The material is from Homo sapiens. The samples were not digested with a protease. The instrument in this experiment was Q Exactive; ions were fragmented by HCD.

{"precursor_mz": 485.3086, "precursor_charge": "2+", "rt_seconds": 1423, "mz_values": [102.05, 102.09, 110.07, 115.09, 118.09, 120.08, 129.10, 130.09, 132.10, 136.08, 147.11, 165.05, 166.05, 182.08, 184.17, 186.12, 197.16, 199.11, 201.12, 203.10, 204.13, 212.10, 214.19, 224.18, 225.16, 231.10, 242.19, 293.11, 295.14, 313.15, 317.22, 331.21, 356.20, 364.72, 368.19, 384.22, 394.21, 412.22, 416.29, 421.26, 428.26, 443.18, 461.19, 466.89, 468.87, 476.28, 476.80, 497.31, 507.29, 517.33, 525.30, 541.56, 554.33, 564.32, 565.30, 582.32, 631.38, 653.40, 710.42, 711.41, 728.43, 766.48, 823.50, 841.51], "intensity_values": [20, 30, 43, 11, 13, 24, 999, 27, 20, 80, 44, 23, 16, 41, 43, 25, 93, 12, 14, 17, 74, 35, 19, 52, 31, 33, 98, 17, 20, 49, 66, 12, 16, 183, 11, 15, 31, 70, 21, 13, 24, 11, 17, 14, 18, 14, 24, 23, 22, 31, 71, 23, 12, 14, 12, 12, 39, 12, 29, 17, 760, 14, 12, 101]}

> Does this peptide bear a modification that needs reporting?
No reportable modification.

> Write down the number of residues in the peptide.
9 amino acid residues.

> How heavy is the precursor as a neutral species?
968.603 Da, from (m/z − 1.00728) × 2.

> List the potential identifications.
KLPNTVLGK 0.99

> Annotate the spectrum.
129.10,y1-H2O
130.09,y1-NH3
147.11,y1
186.12,y2-H2O
201.12,int. TV
204.13,y2
212.10,int. PN
214.19,a2
224.18,b2-H2O
225.16,b2-NH3
242.19,b2
295.14,int. PNT-H2O
313.15,int. PNT
317.22,y3
356.20,y7-NH3^2
364.72,y7^2
412.22,int. PNTV
416.29,y4
421.26,y8^2
476.80,precursor-NH3^2
517.33,y5
525.30,int. PNTVL
554.33,b5
582.32,int. PNTVLG
631.38,y6
653.40,b6
710.42,y7-H2O
728.43,y7
766.48,b7
823.50,b8
841.51,y8